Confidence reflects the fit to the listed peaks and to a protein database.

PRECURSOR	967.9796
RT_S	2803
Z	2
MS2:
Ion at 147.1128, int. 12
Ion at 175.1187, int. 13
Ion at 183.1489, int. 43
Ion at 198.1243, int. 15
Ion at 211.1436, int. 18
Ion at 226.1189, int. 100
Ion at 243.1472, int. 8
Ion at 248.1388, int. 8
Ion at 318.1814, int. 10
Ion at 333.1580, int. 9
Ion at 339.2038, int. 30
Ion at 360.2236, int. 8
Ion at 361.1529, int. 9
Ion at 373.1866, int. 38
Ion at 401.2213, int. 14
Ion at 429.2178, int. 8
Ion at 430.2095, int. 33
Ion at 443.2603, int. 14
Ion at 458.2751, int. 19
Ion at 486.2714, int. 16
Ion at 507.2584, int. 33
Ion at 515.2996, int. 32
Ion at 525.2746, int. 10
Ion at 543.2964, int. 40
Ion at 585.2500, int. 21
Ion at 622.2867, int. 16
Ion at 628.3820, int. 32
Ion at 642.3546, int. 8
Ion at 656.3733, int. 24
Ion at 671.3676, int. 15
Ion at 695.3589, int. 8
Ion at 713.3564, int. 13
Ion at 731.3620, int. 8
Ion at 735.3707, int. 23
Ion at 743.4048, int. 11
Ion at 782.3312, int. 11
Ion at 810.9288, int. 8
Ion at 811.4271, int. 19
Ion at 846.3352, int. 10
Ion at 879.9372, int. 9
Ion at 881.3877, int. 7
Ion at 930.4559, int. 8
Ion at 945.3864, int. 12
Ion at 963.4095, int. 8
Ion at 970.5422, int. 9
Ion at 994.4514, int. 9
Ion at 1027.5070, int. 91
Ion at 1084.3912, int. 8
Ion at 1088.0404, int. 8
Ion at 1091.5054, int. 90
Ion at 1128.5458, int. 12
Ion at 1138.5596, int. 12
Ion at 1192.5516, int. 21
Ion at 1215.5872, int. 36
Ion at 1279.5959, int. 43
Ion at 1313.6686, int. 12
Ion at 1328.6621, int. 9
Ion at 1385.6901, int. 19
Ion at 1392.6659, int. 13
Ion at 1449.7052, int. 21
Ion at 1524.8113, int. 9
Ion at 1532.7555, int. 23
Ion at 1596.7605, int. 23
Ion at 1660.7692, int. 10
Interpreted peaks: 147.1128 y1 +K, 360.2236 y3 +NV, 507.2584 y4 +M[+15.9949], 622.2867 y5 +D, 735.3707 y6 +L, 994.4514 y9 +GSD, 1091.5054 y10 +P, 1192.5516 y11 +T, 1279.5959 y12 +S, 1392.6659 y13 +I, 1449.7052 y14 +G, 1596.7605 y15 +F, 211.1436 b2 +LP, 339.2038 b3 +Q, 486.2714 b4 +F, 543.2964 b5 +G, 656.3733 b6 +I, 743.4048 b7 +S, 1313.6686 b13, 443.2603 y4-64, 671.3676 y6-64, 930.4559 y9-64, 1027.5070 y10-64, 1128.5458 y11-64, 1215.5872 y12-64, 1328.6621 y13-64, 1385.6901 y14-64, 1532.7555 y15-64, 183.1489 a2, 458.2751 a4, 515.2996 a5, 628.3820 a6, 198.1243 internal PQ-28, 226.1189 internal PQ, 318.1814 internal FGI, 333.1580 internal QFG, 361.1529 internal M[+15.9949]NV, 373.1866 internal PQF, 430.2095 internal PQFG, 585.2500 internal PGSDLD
Interpretation: LPQFGISTPGSDLDM[+15.9949]NVK
Confidence: high, 99%
Modifications: oxidation on M15
Molecular formula: C84H135N21O29S
Theoretical neutral mass: 1933.9455 Da
Cleavages seen: 13 of 17
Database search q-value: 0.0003
Taxon: Canis lupus

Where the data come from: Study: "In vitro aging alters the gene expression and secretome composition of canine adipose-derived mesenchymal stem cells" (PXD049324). The sample analysed here came from Canis lupus familiaris. Recorded for this sample: strain: adipose-derived mesenchymal stem cells; material: secretome (conditioned culture medium); health: healthy donor; medium: serum-free DMEM low glucose, 48 h; extract: TCA/deoxycholate protein precipitation, trypsin digest. Peptides were produced with trypsin as the protease. Data were collected on Q Exactive Plus.